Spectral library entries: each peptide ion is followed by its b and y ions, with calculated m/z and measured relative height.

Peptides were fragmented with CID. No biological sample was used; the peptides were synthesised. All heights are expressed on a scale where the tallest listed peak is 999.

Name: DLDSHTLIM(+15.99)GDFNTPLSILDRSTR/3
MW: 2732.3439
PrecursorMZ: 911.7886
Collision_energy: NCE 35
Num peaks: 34
260.15 47 y4(2+)
363.20 16 y3
519.30 94 y4
550.26 47 b10(2+)
568.24 94 b5
579.34 78 y10(2+)
607.77 16 b11(2+)
629.86 31 y11(2+)
634.33 31 y5
669.28 140 b6
686.88 47 y12(2+)
738.33 47 b13(2+)
747.41 94 y6
760.41 999 y13(2+)
782.37 140 b7
788.85 31 b14(2+)
817.93 62 y14(2+)
837.38 47 b15(2+)
846.44 390 y15(2+)
860.49 31 y7
893.92 281 b16(2+)
895.45 203 b8
919.96 109 y16(2+)
976.50 546 y17(2+)
1033.04 515 y18(2+)
1042.49 78 b9
1083.56 718 y19(2+)
1099.51 31 b10
1108.03 31 b20(2+)
1152.09 94 y20(2+)
1195.61 78 y21(2+)
1214.54 140 b11
1253.12 125 y22(2+)
1280.12 31 b23(2+)

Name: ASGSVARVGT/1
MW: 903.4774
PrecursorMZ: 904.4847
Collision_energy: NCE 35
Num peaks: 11
402.20 90 b5
432.26 50 y4
473.24 50 b6
503.29 100 y5
602.36 70 y6
629.34 999 b7
689.39 80 y7
728.40 290 b8
746.42 290 y8
785.43 679 b9
833.45 60 y9

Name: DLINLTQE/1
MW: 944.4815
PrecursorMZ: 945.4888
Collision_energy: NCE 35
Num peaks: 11
276.12 20 y2
342.20 20 b3
377.17 20 y3
456.25 70 b4
490.25 40 y4
569.33 180 b5
604.29 110 y5
670.38 400 b6
717.38 230 y6
798.44 999 b7
830.46 70 y7

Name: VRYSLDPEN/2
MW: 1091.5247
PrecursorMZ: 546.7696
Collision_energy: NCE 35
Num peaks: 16
256.18 50 b2
262.10 20 y2
359.16 779 y3
416.22 20 b7(2+)
419.24 20 b3
474.18 250 y4
480.74 130 b8(2+)
497.24 10 y8(2+)
506.27 30 b4
587.27 20 y5
619.36 260 b5
674.30 20 y6
734.38 999 b6
831.44 40 b7
837.36 90 y7
960.48 430 b8

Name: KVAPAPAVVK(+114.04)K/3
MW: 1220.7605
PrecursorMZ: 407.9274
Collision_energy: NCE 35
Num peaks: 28
147.11 30 y1
198.63 10 b4(2+)
228.17 10 b2
234.15 20 b5(2+)
244.66 110 y3(2+)
282.68 370 b6(2+)
294.20 220 y4(2+)
299.21 80 b3
318.20 270 b7(2+)
329.72 130 y5(2+)
367.73 380 b8(2+)
378.24 739 y6(2+)
389.25 999 y2
396.26 370 b4
413.76 10 y7(2+)
417.27 50 b9(2+)
462.29 50 y8(2+)
467.30 460 b5
488.32 669 y3
497.81 40 y9(2+)
538.33 80 b10(2+)
547.34 90 y10(2+)
564.35 10 b6
587.39 270 y4
635.39 380 b7
658.42 100 y5
734.46 100 b8
755.48 10 y6